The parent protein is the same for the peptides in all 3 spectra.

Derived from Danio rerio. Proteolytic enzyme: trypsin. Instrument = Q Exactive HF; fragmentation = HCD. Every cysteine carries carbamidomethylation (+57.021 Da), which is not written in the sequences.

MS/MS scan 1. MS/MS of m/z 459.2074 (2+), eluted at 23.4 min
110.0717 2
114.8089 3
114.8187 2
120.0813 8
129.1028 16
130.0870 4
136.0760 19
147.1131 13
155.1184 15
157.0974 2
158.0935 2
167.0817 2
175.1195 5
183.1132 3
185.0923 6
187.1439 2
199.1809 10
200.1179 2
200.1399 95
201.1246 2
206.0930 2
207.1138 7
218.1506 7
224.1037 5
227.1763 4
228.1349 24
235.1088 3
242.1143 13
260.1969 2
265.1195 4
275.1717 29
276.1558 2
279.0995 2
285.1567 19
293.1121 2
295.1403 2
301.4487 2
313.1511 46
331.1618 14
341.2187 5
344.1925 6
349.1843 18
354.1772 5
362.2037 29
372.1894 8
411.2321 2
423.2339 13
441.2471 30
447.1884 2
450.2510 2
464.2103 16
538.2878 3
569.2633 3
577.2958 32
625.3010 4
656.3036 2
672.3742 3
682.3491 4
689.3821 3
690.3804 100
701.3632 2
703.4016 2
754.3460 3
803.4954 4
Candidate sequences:
- YEAMFEK 85%
- something unlisted 15%
Ions assigned:
- y(1), 147.1131
- y(2), 276.1558
- y(5), 625.3010
- y(5) 2+, 313.1511
- y(6), 754.3460
- b(2), 293.1121
- y(1)-H2O, 129.1028
- y(1)-NH3, 130.0870
- a(2), 265.1195
- F immonium, 120.0813
- Y immonium, 136.0760

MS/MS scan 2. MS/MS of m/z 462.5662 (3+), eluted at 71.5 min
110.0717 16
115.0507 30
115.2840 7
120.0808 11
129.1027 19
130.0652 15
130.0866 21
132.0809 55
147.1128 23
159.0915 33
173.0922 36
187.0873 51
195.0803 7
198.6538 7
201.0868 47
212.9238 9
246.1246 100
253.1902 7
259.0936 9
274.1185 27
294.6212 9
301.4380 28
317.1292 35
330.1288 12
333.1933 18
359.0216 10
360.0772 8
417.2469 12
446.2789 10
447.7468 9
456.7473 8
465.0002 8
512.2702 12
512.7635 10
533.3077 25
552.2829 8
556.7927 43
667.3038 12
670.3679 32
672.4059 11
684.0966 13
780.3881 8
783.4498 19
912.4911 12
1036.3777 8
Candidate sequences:
- SWAEELHSLWK 99%
Ions assigned:
- y(1), 147.1128
- y(2), 333.1933
- y(3), 446.2789
- y(4), 533.3077
- y(5), 670.3679
- y(6), 783.4498
- y(7), 912.4911
- y(7) 2+, 456.7473
- y(9) 2+, 556.7927
- b(2), 274.1185
- y(1)-H2O, 129.1027
- y(1)-NH3, 130.0866
- y(7)-H2O 2+, 447.7468
- y(8)-H2O 2+, 512.2702
- y(8)-NH3 2+, 512.7635
- a(2), 246.1246
- int. AE-CO, 173.0922
- int. AE, 201.0868
- int. EE, 259.0936
- int. AEE, 330.1288
- H immonium, 110.0717
- W immonium, 159.0915

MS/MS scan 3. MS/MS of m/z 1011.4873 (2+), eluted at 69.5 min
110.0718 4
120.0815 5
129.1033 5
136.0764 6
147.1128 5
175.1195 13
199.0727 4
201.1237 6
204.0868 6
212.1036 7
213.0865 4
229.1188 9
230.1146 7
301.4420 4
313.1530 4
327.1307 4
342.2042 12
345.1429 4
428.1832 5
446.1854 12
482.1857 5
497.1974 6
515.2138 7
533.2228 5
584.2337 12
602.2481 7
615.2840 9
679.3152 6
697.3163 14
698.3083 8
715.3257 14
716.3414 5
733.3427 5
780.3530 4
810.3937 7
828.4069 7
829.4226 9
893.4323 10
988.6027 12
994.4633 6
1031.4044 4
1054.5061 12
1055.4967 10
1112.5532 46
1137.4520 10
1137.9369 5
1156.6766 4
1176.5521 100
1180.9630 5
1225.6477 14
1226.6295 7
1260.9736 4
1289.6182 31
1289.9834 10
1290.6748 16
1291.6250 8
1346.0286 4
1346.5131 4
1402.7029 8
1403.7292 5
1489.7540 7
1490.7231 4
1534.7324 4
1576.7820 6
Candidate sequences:
- DTQTSSILPADLNAIM[Oxidation]CR 99%
Ions assigned:
- y(1), 175.1195
- y(3), 482.1857
- y(6), 780.3530
- y(7), 893.4323
- y(10), 1176.5521
- y(11), 1289.6182
- y(12), 1402.7029
- y(13), 1489.7540
- y(14), 1576.7820
- b(3), 345.1429
- b(4), 446.1854
- b(5), 533.2228
- b(7), 733.3427
- y(10)-CH4SO, 1112.5532
- b(2)-H2O, 199.0727
- b(3)-H2O, 327.1307
- b(4)-H2O, 428.1832
- b(5)-H2O, 515.2138
- b(6)-H2O, 602.2481
- b(7)-H2O, 715.3257
- b(8)-H2O, 828.4069
- int. SI, 201.1237
- int. TQ-H2O, 212.1036
- int. DL, 229.1188
- int. TQ, 230.1146

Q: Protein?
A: Trehalase (treh, A0A8M1PUG5).

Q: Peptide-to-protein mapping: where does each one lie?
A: SWAEELHSLWK (122-132), DTQTSSILPADLNAIMCR (336-353), YEAMFEK (507-513).

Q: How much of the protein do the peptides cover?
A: The protein has 577 residues and they cover 36 of them (6%).